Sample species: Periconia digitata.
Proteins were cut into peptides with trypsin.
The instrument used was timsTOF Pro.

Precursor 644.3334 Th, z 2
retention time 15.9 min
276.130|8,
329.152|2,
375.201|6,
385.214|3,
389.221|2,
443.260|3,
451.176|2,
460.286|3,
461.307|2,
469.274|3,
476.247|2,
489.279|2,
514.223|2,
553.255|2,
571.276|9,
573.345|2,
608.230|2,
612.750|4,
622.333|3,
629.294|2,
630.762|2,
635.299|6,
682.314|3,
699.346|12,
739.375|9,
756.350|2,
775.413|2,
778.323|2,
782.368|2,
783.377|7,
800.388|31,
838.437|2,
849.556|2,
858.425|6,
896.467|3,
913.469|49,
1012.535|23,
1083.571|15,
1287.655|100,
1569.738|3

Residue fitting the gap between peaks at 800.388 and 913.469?
The distance between the peaks is 113.081, which fits the residue mass of leucine or isoleucine (L/I), 113.084.

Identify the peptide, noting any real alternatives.
GFAVLTQGETHK
Match confidence: 99%

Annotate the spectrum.
y3 +THK = 385.214 | y5 +GE = 571.276 | y6 +Q = 699.346 | y7 +T = 800.388 | y8 +L = 913.469 | y9 +V = 1012.535 | y10 +A = 1083.571 | b3 +GFA = 276.130 | b4 +V = 375.201 | y6-NH3 = 682.314 | y7-H2O = 782.368 | y7-NH3 = 783.377 | p = 1287.655

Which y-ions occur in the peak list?
y3, y5, y6, y7, y8, y9 and y10.

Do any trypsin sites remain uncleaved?
Zero missed sites.